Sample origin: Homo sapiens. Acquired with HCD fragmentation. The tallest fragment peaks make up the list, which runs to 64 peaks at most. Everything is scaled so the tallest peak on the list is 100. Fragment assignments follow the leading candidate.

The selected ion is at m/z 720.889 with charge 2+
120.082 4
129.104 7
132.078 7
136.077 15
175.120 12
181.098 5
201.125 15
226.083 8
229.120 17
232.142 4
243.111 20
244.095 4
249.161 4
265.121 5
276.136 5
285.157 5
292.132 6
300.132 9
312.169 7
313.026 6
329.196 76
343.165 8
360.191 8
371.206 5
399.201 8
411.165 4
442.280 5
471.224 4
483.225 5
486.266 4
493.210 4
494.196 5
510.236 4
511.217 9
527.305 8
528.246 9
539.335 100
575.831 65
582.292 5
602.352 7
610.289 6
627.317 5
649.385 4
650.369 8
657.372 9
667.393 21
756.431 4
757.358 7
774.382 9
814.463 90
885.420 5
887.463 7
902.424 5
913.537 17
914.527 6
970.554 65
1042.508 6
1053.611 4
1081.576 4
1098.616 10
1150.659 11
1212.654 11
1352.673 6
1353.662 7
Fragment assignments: 120.082 is imm. F, 175.120 is y1, 201.125 is a2, 226.083 is internal-EN-18, 229.120 is b2, 232.142 is y2, 243.111 is internal-NQ, 244.095 is internal-EN, 276.136 is internal-FQ, 285.157 is internal-QGV, 300.132 is internal-NQG, 312.169 is y3-17, 329.196 is y3, 343.165 is b3, 399.201 is internal-NQGV, 442.280 is y4, 471.224 is b4, 510.236 is b5-18, 511.217 is b5-17, 528.246 is b5, 539.335 is y5, 610.289 is b6-17, 627.317 is b6, 650.369 is y6-17, 667.393 is y6, 757.358 is b7-17, 774.382 is b7, 814.463 is y7, 885.420 is b8-17, 913.537 is y8, 970.554 is y9, 1098.616 is y10, 1212.654 is y11
Putative peptide: VENQGVFQPLPGR [almost certain, 99%]
Calculated mass: 1439.7521 Da; Bonds covered: 11 of 12; Neutral mass: 1439.763 Da